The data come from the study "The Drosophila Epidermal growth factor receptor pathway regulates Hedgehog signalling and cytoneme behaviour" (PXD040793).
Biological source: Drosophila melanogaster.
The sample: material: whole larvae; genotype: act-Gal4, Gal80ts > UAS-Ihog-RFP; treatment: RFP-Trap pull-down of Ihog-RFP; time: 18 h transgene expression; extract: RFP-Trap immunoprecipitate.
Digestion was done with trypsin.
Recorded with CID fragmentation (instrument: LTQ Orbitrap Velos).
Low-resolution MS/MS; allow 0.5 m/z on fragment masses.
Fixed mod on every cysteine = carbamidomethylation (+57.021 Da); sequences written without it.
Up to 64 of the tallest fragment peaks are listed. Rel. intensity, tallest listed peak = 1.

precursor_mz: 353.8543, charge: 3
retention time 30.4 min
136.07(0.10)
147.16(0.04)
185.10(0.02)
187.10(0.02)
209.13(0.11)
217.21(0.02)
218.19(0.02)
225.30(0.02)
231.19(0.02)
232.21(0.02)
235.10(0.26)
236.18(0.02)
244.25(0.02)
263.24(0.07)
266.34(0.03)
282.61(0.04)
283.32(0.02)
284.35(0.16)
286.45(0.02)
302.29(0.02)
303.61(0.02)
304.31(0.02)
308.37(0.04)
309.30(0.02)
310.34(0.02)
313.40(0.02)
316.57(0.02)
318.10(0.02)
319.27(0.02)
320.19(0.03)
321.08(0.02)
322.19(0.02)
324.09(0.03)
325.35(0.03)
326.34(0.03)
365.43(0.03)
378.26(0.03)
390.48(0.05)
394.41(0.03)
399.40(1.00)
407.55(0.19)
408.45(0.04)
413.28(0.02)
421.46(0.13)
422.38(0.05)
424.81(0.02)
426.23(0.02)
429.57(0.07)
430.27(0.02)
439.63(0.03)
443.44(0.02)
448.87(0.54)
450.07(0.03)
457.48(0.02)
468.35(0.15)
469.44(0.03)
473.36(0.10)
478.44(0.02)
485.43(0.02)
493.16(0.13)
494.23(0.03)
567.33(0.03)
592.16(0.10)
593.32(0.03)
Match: YVDDVIAHK
Assignment confidence: confident, 99%
Monoisotopic mass: 1058.5397 Da | Precursor error: +1.3 ppm | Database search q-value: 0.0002
Matched peaks: imm(Y) at 136.07 | y1 at 147.16 | a2 or y4++ at 235.10 | b2 at 263.24 | y2 or y5++ at 284.35 | b3 at 378.26 | y7++ at 399.40 | y8++ at 448.87 | y4 at 468.35 | y4 iso1 at 469.44 | b4 at 493.16 | b4 iso1 at 494.23 | y5 at 567.33 | b5 at 592.16 | b5 iso1 at 593.32